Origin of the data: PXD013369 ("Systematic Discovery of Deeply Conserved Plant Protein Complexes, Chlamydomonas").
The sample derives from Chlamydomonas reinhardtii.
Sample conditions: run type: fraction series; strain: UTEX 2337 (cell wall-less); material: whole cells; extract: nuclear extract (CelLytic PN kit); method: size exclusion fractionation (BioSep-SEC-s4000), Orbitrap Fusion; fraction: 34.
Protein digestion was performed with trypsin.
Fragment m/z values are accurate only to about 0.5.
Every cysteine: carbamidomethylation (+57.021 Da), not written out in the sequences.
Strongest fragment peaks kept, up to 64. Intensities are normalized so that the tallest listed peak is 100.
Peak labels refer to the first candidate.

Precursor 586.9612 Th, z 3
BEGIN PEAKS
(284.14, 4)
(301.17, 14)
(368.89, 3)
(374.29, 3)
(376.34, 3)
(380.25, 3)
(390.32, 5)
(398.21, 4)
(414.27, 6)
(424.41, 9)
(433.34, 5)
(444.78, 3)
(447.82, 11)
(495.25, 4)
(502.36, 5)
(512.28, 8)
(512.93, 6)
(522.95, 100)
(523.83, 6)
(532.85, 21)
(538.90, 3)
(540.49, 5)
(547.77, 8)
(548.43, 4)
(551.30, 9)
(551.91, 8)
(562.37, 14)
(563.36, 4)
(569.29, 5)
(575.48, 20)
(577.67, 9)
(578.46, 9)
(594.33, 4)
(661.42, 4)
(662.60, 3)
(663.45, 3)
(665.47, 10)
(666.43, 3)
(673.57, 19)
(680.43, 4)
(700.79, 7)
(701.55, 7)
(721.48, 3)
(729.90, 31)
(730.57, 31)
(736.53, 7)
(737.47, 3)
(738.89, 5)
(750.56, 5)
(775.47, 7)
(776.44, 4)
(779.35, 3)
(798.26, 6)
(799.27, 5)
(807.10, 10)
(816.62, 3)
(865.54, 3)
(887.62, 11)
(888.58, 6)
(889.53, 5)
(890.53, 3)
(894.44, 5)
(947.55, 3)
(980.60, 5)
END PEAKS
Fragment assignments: y(4)+ = 502.36; y(5)+ = 665.47; y(6)+ = 736.53; y(7)+ = 865.54; y(7)++ = 433.34; y(8)+ = 980.60; y(9)++ = 540.49; y(11)++ = 673.57; y(12)++ = 729.90; b(2)+ = 301.17; b(3)+ = 414.27; b(4)+ = 551.30; b(5)+ = 680.43; b(6)+ = 779.35; b(7)+ = 894.44; b(7)++ = 447.82; b(8)++ = 512.28; b(9)++ = 547.77; b(13)++ = 807.10; y(7)-H2O++ = 424.41; y(5)+ 13C = 666.43; y(6)+ 13C = 737.47
Candidate: YHLHEVDEAYNKIK, 99%
Molecular formula: C80H119N21O24; Error: -6.8 ppm; Cleavages seen: 10 of 13; Organism: Chlamydomonas reinhardtii; Neutral mass: 1757.862 Da